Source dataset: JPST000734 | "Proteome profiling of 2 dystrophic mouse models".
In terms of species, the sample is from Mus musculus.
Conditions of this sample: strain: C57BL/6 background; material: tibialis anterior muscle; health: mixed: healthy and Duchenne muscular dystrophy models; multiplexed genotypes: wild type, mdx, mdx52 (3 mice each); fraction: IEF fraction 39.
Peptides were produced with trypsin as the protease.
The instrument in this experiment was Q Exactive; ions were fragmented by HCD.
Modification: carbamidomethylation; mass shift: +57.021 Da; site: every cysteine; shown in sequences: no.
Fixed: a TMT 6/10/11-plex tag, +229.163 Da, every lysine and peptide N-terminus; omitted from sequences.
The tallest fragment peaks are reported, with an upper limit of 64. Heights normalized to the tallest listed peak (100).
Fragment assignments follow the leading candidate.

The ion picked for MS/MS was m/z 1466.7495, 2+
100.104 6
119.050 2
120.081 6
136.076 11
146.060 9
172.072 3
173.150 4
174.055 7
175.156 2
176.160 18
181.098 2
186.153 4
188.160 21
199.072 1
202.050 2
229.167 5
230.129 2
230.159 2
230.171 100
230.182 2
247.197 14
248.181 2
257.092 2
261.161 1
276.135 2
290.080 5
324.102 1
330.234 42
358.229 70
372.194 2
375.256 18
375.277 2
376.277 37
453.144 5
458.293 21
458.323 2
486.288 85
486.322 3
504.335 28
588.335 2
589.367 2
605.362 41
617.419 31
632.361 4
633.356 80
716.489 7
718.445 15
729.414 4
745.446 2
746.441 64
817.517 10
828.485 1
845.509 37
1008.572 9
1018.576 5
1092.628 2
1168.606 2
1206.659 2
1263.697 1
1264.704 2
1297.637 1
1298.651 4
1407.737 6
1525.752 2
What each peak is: 120.081 (imm. F); 136.076 (imm. Y); 172.072 (internal GN); 230.171 (cleaved tag); 261.161 (internal FL); 276.135 (internal QF); 290.080 (internal CE); 324.102 (internal YC); 330.234 (a1); 358.229 (b1); 376.277 (y1); 453.144 (internal YCE); 458.293 (a2); 486.288 (b2); 486.322 (y2-H2O); 504.335 (y2); 605.362 (a3); 617.419 (y3); 633.356 (b3); 716.489 (y4); 718.445 (a4); 729.414 (b4-NH3); 746.441 (b4); 817.517 (a5); 828.485 (b5-NH3); 845.509 (b5); 1008.572 (b6); 1018.576 (y6-NH3); 1092.628 (y7); 1168.606 (b7); 1206.659 (y8); 1263.697 (y9); 1264.704 (y9 13C); 1297.637 (b8); 1407.737 (y11); 1525.752 (b10)
Proposed peptide: QQFLVYCEIDGSGNGW(diox)TVLQK
Est. probability: 0.85
Runners-up: anything else (0.15)
PTMs: dioxidation on W16; Theoretical neutral mass: 2931.4842 Da; Mass error: +0.1 ppm; Cleavages seen: 16 of 20; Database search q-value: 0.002; Protein's organism: Mus musculus; Measured neutral mass: 2931.484 Da